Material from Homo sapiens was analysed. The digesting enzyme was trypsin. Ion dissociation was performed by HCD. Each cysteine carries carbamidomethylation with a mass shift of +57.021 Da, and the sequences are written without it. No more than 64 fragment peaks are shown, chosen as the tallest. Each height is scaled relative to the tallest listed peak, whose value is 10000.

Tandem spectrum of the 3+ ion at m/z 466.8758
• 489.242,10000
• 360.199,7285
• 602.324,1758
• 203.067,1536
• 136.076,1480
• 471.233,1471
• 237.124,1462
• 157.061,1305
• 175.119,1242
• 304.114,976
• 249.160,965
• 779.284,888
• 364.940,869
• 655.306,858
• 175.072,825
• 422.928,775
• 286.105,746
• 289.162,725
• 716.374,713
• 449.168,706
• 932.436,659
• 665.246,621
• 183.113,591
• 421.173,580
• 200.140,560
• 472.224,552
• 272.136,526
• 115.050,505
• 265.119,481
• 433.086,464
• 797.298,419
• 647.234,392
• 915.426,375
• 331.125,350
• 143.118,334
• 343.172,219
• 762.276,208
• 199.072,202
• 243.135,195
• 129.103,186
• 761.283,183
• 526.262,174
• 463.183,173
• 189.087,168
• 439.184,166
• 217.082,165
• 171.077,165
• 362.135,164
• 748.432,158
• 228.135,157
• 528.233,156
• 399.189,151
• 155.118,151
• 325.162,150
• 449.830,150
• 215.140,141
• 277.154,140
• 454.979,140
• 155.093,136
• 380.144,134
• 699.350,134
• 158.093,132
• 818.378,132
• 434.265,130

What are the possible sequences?
SDTYN[Deamidated]TNIEANR
Certainty: near certain
Other possibilities: none close

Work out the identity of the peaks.
136.076 = imm Y, 158.093 = y1-NH3, 175.072 = a2, 175.119 = y1, 189.087 = internal-DT-CO, 199.072 = internal-DT-H2O, 200.140 = internal-NI-CO, 203.067 = b2, 215.140 = internal-IE-CO, 217.082 = internal-DT, 228.135 = internal-NI, 237.124 = internal-TY-CO, 243.135 = internal-IE, 265.119 = internal-TY, 272.136 = y2-NH3, 286.105 = b3-H2O, 289.162 = y2, 304.114 = b3, 331.125 = internal-N[Deamidated]TN, 343.172 = y3-NH3, 360.199 = y3, 362.135 = internal-DTY-H2O, 380.144 = internal-DTY, 449.168 = b4-H2O, 471.233 = y4-H2O, 489.242 = y4, 602.324 = y5, 665.246 = b6-H2O, 699.350 = y6-NH3, 716.374 = y6, 779.284 = b7-H2O, 797.298 = b7, 915.426 = y8-NH3, 932.436 = y8

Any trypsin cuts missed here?
Missed sites: 0.

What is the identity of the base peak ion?
For m/z 489.242, the assignment is y4: the last 4 residues (EANR), charge 1+.

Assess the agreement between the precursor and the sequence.
Calculation gives m/z 466.8759, hence an error of -0.2 ppm.

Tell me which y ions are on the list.
y1, y2, y3, y4, y5, y6 and y8.